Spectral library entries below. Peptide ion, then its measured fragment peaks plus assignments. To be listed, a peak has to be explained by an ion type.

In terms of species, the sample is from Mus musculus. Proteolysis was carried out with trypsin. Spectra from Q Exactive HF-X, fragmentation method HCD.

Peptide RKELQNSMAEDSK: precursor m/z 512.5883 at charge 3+
```
129.10|100.0 = y1-H2O
234.15|76.8 = y2
549.25|38.9 = y5
147.11|35.3 = y1
130.09|22.9 = y1-NH3
680.30|22.2 = y6
420.22|20.8 = b7-NH3++
767.32|18.5 = y7
349.17|16.5 = y3
839.43|14.9 = b7-NH3
655.39|14.2 = b5
881.36|13.1 = y8
478.22|12.2 = y4
216.13|11.4 = y2-H2O
494.25|11.0 = b8++
242.15|9.2 = int(LQ)
376.71|8.8 = b6-NH3++
396.24|6.9 = b3-H2O
651.81|6.6 = b11++
864.33|5.5 = y8-NH3
316.12|5.4 = int(AED)
```
Match probability: 0.99

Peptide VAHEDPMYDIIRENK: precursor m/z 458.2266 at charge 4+
```
136.08|100.0 = imm Y
552.24|44.5 = b5
129.10|41.4 = y1-H2O
525.78|37.5 = y8++
649.29|24.4 = b6
659.38|23.9 = y5
534.23|22.8 = b5-H2O
887.49|21.7 = y7
147.11|20.4 = y1
444.25|20.1 = y7++
772.47|19.5 = y6
453.17|19.3 = int(AHED)
382.14|19.2 = int(HED)
279.10|16.5 = int(YD)
209.10|16.2 = int(AH)
386.74|15.6 = y6++
130.09|14.7 = y1-NH3
546.30|13.8 = y4
261.16|12.6 = y2
251.10|11.7 = int(YD-CO)
308.17|10.8 = b3
642.36|10.6 = y5-NH3
870.47|8.4 = y7-NH3
1050.56|8.2 = y8
338.15|7.8 = int(AHE)
325.15|7.3 = b6++
780.33|7.2 = b7
755.45|5.9 = y6-NH3
```
Match probability: 0.99

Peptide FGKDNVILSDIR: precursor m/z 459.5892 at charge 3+
```
288.20|100.0 = y2
603.35|64.7 = y5
120.08|62.1 = imm F
661.33|40.7 = b6
175.12|28.9 = y1
490.26|27.7 = y4
562.26|12.0 = b5
716.43|11.7 = y6
774.42|8.2 = b7
201.12|7.9 = int(LS)
403.23|6.9 = y3
545.23|4.3 = b5-NH3
757.39|2.6 = b7-NH3
956.53|2.0 = b9-H2O
```
Match probability: 0.99